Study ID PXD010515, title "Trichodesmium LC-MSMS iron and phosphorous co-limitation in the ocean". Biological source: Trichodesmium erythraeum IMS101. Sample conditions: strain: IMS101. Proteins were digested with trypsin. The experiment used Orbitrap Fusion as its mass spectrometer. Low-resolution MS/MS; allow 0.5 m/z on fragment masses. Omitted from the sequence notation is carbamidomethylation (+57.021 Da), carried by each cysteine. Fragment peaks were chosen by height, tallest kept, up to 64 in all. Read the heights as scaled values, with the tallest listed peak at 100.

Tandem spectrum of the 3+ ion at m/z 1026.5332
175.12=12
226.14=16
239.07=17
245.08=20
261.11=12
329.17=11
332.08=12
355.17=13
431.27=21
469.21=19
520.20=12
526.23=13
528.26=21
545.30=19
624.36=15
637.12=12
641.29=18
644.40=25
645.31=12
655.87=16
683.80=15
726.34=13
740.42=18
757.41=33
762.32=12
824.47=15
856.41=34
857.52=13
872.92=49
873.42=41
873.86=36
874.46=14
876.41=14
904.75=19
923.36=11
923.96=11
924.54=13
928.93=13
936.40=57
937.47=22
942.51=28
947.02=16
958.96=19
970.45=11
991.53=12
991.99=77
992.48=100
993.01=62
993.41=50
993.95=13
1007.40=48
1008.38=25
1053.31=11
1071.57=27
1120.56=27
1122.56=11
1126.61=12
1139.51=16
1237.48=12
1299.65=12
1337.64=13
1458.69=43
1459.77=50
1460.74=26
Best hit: SKPVEM[Oxidation]PAPEGINIAVENNTNVIVNGINK 0.90
Modifications: oxidation on M6; Calculated mass: 3076.5863 Da; Precursor error: -2.8 ppm; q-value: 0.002; Species: Trichodesmium erythraeum; Neutral mass: 3076.578 Da; Peptide ends: one end was not made by the enzyme; Order taken from the database: S1-G11, I12-N13, I14-E17, N21-V22, G26-I27, N28-K29
Ion assignments:
- 261.11: y2 +NK
- 431.27: y4 +GI
- 545.30: y5 +N
- 644.40: y6 +V
- 757.41: y7 +I
- 970.45: y9 +NV
- 1071.57: y10 +T
- 1299.65: y12 +NN
- 1139.51: b11
- 683.80: b13 2+ +IN
- 947.02: b18 2+
- 528.26: y5-NH3
- 936.40: b9-NH3
- 1122.56: b11-NH3
- 740.42: b14 2+ or y7-NH3
- 645.31: y6 isotope
- 937.47: b9-NH3 isotope